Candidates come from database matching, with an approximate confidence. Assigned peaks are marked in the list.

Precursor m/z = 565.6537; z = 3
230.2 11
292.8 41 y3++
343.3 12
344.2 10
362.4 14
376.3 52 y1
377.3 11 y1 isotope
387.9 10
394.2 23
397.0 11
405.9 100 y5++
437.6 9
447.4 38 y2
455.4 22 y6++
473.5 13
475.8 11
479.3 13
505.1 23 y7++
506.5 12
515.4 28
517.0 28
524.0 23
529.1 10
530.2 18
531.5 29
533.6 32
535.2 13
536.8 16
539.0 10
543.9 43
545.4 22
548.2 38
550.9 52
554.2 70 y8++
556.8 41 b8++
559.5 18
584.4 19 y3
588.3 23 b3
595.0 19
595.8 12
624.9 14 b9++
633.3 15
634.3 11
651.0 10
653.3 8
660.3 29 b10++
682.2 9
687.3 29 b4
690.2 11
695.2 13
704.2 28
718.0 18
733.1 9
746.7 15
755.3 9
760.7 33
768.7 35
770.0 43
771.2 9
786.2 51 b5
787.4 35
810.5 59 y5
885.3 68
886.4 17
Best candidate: (tmt)-DQDVVVPEHAK(tmt)
Probability correct: 99%
Chemical formula: C69[13C]8H125N17[15N]2O23 | Theoretical neutral mass: 1693.9405 Da | Precursor mass error: -0.7 ppm | Intensity explained: 40% | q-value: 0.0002 | Protein: Microtubule-associated protein 6 (MAP6, Q96JE9) | Measured neutral mass: 1693.939 Da

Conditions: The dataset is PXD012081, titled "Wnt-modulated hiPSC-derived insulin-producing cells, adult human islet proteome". The sample was taken from Homo sapiens. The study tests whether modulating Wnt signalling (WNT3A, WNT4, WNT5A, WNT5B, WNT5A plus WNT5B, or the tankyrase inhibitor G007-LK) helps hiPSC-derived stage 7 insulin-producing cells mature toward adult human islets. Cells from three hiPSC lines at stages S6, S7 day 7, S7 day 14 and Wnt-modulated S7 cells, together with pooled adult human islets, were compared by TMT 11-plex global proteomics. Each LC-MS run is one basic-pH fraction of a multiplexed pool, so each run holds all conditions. Conditions of this sample: run type: fraction series; material: hiPSC-derived pancreatic endocrine cells and adult pancreatic islets (mixed in TMT pool); extract: basic pH reversed-phase peptide fraction. For digestion, trypsin was used. For these measurements the instrument was Orbitrap Fusion and fragmentation was done by CID. Fragment masses are of low resolution, good to about 0.5 m/z.